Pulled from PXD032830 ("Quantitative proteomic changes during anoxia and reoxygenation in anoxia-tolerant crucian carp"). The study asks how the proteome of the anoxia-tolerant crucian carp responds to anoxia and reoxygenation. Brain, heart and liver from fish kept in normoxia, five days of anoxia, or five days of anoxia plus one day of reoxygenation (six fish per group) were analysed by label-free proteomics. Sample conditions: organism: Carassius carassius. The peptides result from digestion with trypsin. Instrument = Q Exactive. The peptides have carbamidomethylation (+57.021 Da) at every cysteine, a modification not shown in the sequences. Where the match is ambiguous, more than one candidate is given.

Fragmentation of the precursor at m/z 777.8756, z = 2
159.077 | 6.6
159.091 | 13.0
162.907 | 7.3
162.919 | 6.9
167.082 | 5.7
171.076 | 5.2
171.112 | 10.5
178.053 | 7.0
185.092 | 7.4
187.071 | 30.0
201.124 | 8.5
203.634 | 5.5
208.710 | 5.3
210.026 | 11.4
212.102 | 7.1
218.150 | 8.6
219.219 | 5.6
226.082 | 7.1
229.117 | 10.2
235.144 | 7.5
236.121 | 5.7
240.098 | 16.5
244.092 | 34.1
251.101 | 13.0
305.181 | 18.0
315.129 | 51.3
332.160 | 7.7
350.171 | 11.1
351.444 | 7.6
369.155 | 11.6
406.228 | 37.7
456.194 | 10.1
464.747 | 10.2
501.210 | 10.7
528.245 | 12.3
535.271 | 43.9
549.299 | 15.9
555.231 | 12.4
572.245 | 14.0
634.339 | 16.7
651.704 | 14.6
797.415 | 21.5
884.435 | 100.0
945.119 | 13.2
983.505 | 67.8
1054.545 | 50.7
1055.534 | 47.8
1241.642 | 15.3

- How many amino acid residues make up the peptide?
  The peptide has 14 residues.

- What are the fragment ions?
  m/z 218.150: y2 +AK
m/z 305.181: y3 +S
m/z 406.228: y4 +T
m/z 535.271: y5 +E
m/z 634.339: y6 +V
m/z 884.435: y8 +SY
m/z 983.505: y9 +V
m/z 1054.545: y10 +A
m/z 187.071: b2 +AD
m/z 315.129: b3 +Q
m/z 501.210: b4 +W
m/z 572.245: b5 +A
m/z 201.124: y2-NH3
m/z 159.077: a2
m/z 171.112: int(AV)
m/z 229.117: int(VE)
m/z 244.092: int(DQ)
m/z 251.101: int(SY)
m/z 332.160: int(VSY-H2O)
m/z 350.171: int(VSY)
m/z 159.091: immonium W

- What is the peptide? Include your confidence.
  ADQWAVSYVETSAK [0.99]

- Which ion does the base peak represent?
  m/z 884.435: y8, the last 8 residues (SYVETSAK), charge 1+.

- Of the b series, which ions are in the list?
  b2, b3, b4 and b5.

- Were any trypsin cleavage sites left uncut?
  The peptide contains none.

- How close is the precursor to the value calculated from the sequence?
  Referenced to the computed m/z of 777.8754, the error is +0.3 ppm.